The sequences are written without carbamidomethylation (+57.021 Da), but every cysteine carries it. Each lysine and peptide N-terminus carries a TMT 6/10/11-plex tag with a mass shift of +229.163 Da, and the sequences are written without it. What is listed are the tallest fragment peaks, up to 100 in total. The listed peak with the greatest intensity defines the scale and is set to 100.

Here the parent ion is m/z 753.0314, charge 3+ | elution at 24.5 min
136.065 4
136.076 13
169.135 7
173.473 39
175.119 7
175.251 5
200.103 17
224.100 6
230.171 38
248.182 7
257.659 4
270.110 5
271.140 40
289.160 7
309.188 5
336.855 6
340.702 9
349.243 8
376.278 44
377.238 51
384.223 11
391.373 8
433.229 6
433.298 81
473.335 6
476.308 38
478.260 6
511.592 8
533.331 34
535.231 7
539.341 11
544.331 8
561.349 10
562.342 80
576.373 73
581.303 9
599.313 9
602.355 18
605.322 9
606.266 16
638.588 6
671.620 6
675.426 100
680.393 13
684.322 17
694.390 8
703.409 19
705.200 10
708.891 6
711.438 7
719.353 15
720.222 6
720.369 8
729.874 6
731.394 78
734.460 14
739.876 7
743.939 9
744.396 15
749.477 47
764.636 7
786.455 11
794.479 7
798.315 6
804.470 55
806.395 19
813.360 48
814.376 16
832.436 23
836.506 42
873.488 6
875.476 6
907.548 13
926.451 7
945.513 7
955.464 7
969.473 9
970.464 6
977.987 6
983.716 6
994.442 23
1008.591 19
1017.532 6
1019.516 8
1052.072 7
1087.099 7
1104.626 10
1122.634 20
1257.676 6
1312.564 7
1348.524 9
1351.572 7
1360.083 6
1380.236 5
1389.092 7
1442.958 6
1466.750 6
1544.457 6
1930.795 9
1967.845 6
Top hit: M[Oxidation]EVSNYNNDILLAEACR 90%
Modified residues: oxidation on M1
Chemical formula: C91[13C]4H154N25[15N]O33S2
Theoretical neutral mass: 2256.0718 Da
Bond coverage: 9 of 16
Protein: Golgi apparatus protein 1 (CHLRE_12g512000v5, A0A2K3D2H8)
Residues the ladder does not order: M1-V3, S4-N5, N7-D9, E14-C16
Fragment annotation:
* 175.119 = y(1)
* 535.231 = y(4)
* 606.266 = y(5)
* 719.353 = y(6)
* 832.436 = y(7)
* 945.513 = y(8)
* 605.322 = b(3)
* 806.395 = b(5)
* 969.473 = b(6)
* 1312.564 = b(9)
* 478.260 = a(2)
* 136.076 = immonium Y
* 230.171 = tag ion

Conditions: Sample from Chlamydomonas reinhardtii. Sample conditions: material: extracellular vesicles from culture medium. enzyme=trypsin. Instrument: Orbitrap Fusion (fragmentation by HCD).